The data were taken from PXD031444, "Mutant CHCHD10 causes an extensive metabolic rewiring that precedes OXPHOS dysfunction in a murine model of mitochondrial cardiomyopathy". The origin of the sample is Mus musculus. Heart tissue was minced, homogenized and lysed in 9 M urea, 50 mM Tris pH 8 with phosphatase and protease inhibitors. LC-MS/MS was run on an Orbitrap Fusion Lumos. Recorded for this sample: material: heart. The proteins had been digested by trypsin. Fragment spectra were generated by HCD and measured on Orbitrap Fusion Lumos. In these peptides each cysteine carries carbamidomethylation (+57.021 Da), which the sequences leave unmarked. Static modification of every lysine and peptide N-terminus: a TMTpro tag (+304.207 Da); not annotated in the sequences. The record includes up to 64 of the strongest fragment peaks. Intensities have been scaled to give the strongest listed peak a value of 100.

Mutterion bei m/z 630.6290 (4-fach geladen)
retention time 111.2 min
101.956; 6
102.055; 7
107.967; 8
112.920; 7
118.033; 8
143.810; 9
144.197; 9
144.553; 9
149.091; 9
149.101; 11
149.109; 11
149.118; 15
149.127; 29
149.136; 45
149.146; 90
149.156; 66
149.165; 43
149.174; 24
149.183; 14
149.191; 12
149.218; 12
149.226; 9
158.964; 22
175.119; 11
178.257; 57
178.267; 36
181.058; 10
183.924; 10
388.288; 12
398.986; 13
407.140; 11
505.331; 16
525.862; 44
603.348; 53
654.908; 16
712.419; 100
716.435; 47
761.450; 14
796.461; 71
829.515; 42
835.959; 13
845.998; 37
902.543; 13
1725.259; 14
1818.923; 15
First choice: SLLKEEDPAVLISEVLR
Estimated confidence: near certain, 99%
Modified residues: only the fixed ones | Elemental formula: C101[13C]14H197N23[15N]4O34 | Calculated mass: 2518.4867 Da | Mass error: +0.1 ppm | Share of listed intensity explained: 41% | Bond coverage: 9 of 16 | Precursor neutral mass: 2518.487 Da | Residues the ladder does not order: S1-L2, L3-K4, P8-A9, S13-L16
Peak labels: 102.055: E immonium, 175.119: y1, 505.331: b2, 525.862: b4²⁺, 603.348: y5, 654.908: b6²⁺, 712.419: b7²⁺, 716.435: y6, 796.461: b9²⁺, 829.515: y7, 845.998: b10²⁺, 902.543: b11²⁺